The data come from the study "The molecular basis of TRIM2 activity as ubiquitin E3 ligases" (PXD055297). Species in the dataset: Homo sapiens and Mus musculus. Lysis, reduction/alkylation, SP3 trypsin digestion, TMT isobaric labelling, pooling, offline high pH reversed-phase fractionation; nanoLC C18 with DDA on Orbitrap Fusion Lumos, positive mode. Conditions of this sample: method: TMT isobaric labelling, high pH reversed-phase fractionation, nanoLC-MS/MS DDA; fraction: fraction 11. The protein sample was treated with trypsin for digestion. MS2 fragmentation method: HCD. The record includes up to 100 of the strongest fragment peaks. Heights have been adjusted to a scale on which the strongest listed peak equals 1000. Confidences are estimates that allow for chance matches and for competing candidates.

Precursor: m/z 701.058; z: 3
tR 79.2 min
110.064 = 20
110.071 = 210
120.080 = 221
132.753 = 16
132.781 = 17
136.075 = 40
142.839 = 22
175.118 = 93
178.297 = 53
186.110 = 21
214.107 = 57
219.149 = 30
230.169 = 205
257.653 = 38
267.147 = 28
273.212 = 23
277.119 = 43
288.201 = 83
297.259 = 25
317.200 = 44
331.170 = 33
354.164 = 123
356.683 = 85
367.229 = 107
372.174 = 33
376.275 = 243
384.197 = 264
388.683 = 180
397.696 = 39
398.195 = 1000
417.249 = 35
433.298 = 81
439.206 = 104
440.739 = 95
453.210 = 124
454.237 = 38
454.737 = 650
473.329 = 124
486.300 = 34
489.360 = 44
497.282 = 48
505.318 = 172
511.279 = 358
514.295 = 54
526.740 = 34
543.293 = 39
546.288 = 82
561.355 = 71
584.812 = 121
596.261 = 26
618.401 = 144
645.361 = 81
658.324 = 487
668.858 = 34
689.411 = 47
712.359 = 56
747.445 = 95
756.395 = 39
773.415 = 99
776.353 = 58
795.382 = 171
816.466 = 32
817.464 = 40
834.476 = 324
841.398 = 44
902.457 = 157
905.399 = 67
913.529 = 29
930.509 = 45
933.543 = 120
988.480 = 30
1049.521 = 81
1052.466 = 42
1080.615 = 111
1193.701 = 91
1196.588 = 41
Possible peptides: {"(+229.16)-SPEDHLLFVSELEK(+229.16)": "99%"}
PTMs: a TMT 6/10/11-plex tag on the N-terminus and a TMT 6/10/11-plex tag on K14
Chemical formula: C90[13C]8H155N19[15N]2O29
Calculated mass: 2100.1509 Da
Matched intensity: 61%
Bond coverage: 12 of 13
Protein match: Teashirt homolog 3 (Tshz3, Q8CGV9)
Position in protein: 1067-1080
Matched peaks: {"y1": 376.275, "y2": 505.318, "y3": 618.401, "y4": 747.445, "y5": 834.476, "y6": 933.543, "y7": 1080.615, "y8": 1193.701, "b1": 317.200, "b3": 543.293, "b4": 658.324, "b5": 795.382, "b5^2": 398.195, "b6^2": 454.737, "b7^2": 511.279, "b8^2": 584.812, "y5-H2O": 816.466, "b10-H2O^2": 668.858, "int(ELE-H2O)": 354.164, "int(ELE)": 372.174, "imm(H)": 110.071, "imm(F)": 120.080, "intact tag": 230.169}